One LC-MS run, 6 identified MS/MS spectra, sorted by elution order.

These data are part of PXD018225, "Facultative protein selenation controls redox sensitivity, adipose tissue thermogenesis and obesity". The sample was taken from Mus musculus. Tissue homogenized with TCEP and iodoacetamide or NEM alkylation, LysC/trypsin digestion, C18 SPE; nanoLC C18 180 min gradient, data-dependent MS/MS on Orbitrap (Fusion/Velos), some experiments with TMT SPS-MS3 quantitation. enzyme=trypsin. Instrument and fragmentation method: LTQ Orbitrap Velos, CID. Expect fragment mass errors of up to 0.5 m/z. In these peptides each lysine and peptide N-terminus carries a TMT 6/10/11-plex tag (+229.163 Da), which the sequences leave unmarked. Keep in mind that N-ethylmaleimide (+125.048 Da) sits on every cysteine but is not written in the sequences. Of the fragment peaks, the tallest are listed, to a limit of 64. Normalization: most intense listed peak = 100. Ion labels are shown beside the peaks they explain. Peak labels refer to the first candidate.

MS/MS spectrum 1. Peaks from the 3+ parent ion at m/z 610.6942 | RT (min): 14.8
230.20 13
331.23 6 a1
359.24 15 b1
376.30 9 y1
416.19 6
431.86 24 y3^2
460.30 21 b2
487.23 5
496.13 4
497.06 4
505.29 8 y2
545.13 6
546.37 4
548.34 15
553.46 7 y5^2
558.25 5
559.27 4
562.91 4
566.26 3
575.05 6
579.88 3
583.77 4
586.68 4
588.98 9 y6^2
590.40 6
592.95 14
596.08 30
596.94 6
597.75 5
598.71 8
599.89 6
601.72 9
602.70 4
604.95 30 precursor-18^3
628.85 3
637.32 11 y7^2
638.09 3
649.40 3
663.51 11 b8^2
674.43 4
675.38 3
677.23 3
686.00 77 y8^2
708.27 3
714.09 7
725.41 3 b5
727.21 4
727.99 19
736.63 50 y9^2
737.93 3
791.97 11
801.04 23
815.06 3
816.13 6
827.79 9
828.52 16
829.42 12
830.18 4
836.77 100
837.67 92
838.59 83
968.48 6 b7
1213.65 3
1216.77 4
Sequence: ETPPANEKEK
Estimated probability: 99%

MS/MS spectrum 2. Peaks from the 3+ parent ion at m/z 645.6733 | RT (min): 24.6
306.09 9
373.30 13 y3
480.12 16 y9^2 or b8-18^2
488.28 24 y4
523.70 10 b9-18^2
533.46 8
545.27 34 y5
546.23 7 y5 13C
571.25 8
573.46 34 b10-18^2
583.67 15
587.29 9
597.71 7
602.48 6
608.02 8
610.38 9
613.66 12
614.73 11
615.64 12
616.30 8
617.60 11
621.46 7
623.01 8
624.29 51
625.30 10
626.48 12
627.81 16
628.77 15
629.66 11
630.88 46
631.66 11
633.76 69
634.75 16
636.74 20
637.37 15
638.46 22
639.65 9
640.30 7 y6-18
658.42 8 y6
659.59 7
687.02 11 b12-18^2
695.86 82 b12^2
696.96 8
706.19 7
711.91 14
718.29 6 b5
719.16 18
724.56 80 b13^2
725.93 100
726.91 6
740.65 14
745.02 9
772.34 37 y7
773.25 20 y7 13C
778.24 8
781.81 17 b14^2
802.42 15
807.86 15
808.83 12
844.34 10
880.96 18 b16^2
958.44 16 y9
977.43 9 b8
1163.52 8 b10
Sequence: QSSVSSTASVNLGDPTR
Estimated probability: 90%

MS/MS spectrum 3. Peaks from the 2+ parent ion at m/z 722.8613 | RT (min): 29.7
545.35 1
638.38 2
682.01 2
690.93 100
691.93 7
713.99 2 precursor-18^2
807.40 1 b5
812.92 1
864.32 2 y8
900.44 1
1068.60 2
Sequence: M[+15.9949]GFPEAASSFR
Estimated probability: 90%

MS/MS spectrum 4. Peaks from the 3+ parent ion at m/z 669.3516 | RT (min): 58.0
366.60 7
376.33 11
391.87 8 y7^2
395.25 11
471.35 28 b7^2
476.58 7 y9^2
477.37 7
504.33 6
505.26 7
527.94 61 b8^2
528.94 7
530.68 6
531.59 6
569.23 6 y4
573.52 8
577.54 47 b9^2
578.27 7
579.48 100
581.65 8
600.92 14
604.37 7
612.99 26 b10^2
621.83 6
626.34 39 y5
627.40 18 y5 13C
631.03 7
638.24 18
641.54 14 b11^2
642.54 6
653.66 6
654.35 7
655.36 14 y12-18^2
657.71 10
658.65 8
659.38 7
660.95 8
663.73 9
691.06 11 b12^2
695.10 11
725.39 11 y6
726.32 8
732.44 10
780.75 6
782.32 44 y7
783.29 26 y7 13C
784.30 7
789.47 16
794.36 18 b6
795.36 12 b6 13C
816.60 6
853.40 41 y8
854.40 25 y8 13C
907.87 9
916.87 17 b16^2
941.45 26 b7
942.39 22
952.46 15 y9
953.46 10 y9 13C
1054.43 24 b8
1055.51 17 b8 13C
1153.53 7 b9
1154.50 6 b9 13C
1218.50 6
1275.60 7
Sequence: FSSAGDFLVAGVGQEHR
Estimated probability: 99%

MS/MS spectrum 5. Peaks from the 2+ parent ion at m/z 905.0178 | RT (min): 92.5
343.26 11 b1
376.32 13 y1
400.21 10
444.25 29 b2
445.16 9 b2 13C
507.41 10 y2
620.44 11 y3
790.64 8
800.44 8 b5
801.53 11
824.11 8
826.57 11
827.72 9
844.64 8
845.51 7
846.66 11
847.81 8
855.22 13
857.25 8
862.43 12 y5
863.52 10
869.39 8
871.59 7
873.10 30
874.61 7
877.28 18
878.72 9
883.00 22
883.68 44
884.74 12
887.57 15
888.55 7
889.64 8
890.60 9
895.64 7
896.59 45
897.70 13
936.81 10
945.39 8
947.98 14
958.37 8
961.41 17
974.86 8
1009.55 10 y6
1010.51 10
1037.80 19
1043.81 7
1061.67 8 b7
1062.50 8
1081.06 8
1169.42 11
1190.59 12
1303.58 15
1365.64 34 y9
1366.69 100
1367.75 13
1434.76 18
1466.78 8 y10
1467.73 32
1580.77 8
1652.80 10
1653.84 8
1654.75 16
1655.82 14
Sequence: LTPQMFNQLMK
Estimated probability: 99%

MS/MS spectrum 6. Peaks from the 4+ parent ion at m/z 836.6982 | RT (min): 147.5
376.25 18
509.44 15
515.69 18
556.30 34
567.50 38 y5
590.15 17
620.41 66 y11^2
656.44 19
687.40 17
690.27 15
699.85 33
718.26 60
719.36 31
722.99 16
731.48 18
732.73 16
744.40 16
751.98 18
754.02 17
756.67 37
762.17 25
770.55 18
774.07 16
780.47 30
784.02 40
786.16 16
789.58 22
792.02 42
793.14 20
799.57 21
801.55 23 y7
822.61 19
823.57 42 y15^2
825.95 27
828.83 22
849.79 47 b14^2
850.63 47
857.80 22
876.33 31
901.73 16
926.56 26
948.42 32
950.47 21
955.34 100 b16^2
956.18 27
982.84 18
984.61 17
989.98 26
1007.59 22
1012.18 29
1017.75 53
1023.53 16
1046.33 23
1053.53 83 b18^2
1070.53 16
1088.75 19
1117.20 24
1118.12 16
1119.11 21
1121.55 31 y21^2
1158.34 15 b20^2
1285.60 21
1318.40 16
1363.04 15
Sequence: YAHMVDVGQVGVNVPIPVPLPMFSFTGSR
Estimated probability: 90%